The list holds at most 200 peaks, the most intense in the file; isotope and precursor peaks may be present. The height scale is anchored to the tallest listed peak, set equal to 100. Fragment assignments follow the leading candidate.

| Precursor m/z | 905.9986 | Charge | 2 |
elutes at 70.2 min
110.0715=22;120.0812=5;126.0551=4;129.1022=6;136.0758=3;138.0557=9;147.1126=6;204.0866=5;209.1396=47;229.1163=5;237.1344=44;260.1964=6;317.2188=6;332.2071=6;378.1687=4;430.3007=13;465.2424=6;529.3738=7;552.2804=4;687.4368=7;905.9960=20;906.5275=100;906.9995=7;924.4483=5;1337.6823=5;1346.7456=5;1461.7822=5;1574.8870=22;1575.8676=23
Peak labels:
147.1126  y1 +K
260.1964  y2 +L
430.3007  y4 +GI
529.3738  y5 +V
687.4368  y7 +GT
1346.7456  y14
1461.7822  y15 +D
1574.8870  y16 +L
237.1344  b2 +HV
465.2424  b4 +LD
552.2804  b5 +S
924.4483  b9
129.1022  y1-H2O
332.2071  b3-H2O
209.1396  a2
905.9960  precursor++
229.1163  internal-LD
110.0715  imm. H
Rank 1: HVLDSGSIDTVGTVGILK
Certainty: 99%
Bonds covered: 10 of 17
Protein match: Ureidoglycolate hydrolase (LOC101246378, A0A3Q7I6V9)

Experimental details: The sample was obtained from Solanum lycopersicum. The sample: strain: Micro-Tom; material: stamens from 10 mm floral buds. The digest was prepared with trypsin. The experiment used Q Exactive as its mass spectrometer.